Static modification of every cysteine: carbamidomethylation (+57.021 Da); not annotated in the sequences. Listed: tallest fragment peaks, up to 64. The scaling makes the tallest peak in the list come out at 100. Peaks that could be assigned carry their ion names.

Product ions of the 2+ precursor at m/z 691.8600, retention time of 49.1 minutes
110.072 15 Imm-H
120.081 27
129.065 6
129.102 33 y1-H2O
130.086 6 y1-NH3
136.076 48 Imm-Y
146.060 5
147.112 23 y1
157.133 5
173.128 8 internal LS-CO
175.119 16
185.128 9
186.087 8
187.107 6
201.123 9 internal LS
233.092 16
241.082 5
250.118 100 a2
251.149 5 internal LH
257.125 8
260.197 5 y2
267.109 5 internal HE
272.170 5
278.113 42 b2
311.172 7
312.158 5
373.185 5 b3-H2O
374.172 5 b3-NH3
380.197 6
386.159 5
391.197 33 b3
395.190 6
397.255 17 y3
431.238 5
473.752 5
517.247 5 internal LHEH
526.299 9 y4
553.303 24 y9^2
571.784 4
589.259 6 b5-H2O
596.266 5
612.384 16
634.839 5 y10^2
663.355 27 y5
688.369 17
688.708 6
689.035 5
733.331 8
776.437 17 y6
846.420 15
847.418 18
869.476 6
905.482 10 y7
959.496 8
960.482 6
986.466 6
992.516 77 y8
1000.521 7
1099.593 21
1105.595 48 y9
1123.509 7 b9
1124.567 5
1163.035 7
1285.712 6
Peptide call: NYLSELHEHLK (almost certain, 99%)
Elemental formula: C62H95N17O19; Mass error: +4.6 ppm; Protein's organism: Homo sapiens

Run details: Sample origin: Homo sapiens. How were the ions fragmented? By HCD.